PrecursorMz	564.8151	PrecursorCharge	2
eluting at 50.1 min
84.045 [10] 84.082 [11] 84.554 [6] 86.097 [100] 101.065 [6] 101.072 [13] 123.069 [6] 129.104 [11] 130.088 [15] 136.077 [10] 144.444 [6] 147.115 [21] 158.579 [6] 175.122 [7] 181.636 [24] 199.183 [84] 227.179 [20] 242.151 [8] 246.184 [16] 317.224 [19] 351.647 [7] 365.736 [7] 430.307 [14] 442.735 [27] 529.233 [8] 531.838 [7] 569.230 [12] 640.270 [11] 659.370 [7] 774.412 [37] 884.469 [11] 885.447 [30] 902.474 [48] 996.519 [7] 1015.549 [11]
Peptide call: LLQDNDLAVK (0.99)
Precursor mass error: -2.6 ppm
Matched intensity: 79%
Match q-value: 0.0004
Precursor neutral mass: 1127.616 Da
Stretches of unproven order: N5-D6
Peak identities: 86.097 L/I immonium; 199.183 a_2; 902.474 y_8; 774.412 y_7; 885.447 y_8-NH3; 442.735 y_8-H2O 2+; 147.115 y_1; 227.179 b_2; 317.224 y_3; 246.184 y_2; 130.088 y_1-NH3; 430.307 y_4; 101.072 Q immonium; 884.469 y_8-H2O; 129.104 y_1-H2O; 84.082 K-NH3 immonium; 1015.549 y_9; 84.045 Q-NH3 immonium; 242.151 LQ internal; 659.370 y_6

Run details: The specimen is from Arabidopsis thaliana. Recorded for this sample: genotype: DCS2 overexpression (YFP tag); treatment: immunoprecipitation bait DCS2 (YFP tag). Proteolysis: trypsin. These are HCD spectra acquired on Orbitrap Fusion.